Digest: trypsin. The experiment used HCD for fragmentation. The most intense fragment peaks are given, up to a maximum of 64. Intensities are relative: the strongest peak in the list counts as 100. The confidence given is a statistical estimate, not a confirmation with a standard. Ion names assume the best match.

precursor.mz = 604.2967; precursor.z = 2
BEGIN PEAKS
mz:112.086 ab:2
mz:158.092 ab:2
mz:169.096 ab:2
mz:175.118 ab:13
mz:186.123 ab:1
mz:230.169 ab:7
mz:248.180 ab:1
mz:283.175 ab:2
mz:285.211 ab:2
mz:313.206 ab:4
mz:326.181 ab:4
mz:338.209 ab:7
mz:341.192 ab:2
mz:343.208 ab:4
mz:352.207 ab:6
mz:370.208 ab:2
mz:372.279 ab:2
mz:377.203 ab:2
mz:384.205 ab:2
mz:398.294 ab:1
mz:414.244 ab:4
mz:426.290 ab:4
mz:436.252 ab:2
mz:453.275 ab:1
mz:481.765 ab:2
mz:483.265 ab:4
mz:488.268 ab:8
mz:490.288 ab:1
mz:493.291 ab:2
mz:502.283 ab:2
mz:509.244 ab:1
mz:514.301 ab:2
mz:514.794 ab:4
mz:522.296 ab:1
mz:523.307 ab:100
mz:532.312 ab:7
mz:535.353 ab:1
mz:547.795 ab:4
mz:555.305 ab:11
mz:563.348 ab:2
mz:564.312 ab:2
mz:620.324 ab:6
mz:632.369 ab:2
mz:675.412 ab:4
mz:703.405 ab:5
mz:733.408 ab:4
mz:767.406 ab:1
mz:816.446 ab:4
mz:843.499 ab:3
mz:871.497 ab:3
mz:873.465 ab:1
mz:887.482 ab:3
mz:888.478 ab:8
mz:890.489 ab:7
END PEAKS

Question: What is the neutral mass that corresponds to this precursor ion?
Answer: It comes to 1206.579 Da, via (m/z − 1.00728) × 2.

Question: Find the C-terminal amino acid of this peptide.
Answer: R = arginine.

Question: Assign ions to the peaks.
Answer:
y1+: 175.12
precursor-H3PO4++: 555.31
cleaved tag: 230.17
y6-H3PO4+: 620.32
y7-H3PO4+: 733.41
y3-NH3+: 326.18
y5-H3PO4+: 483.27
y4+: 414.24
y3+: 343.21
b2-CH4SO+: 426.29
b1+: 377.20
b5-H3PO4++: 384.21
b3-CH4SO+: 563.35
R-NH3 immonium: 112.09
y1-NH3+: 158.09
b2+: 490.29
b5-H3PO4+: 767.41

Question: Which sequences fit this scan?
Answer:
1. (+229.16)-M(+15.99)LHS(+79.97)APAR | 0.99

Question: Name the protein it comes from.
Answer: EF-hand domain-containing protein (CHLRE_01g051050v5, A8HNF2), residues 422 to 429.

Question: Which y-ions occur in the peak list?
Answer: y1, y3 and y4.